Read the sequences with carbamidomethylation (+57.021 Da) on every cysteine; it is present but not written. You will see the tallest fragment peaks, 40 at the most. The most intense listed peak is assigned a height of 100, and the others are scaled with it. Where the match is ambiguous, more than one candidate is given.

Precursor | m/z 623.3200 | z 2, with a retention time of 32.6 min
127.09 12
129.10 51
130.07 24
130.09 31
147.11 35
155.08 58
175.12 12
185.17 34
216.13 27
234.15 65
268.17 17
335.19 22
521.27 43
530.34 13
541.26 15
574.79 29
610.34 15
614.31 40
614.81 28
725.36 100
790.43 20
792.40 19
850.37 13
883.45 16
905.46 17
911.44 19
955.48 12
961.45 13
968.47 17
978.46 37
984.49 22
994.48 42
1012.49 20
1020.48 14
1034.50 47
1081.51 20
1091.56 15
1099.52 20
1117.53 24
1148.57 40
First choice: PGLGERDWTSK
Assignment confidence: very strong, 99%
Alternatives: none
Molecular formula: C54H84N16O18
Explained intensity: 78%
Cleavages seen: 9 of 10
Protein: 182 kDa tankyrase-1-binding protein (TNKS1BP1, Q9C0C2)
Observed mass: 1244.625 Da
Order taken from the database: G4-E5
Explained peaks: 127.09 = a2, 129.10 = y1-18, 130.09 = y1-17, 147.11 = y1, 155.08 = b2, 216.13 = y2-18, 234.15 = y2, 268.17 = b3, 335.19 = y3, 521.27 = y4, 541.26 = b10-18(2+), 574.79 = y10(2+), 610.34 = b6, 614.31 = prec-18(2+), 614.81 = prec-17(2+), 725.36 = b7, 792.40 = y6, 883.45 = a8, 911.44 = b8, 961.45 = y8-17, 978.46 = y8, 984.49 = a9, 994.48 = b9-18, 1012.49 = b9, 1081.51 = b10-18, 1091.56 = y9, 1099.52 = b10, 1148.57 = y10

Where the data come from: Species of origin: Homo sapiens. Precursors were fragmented using HCD.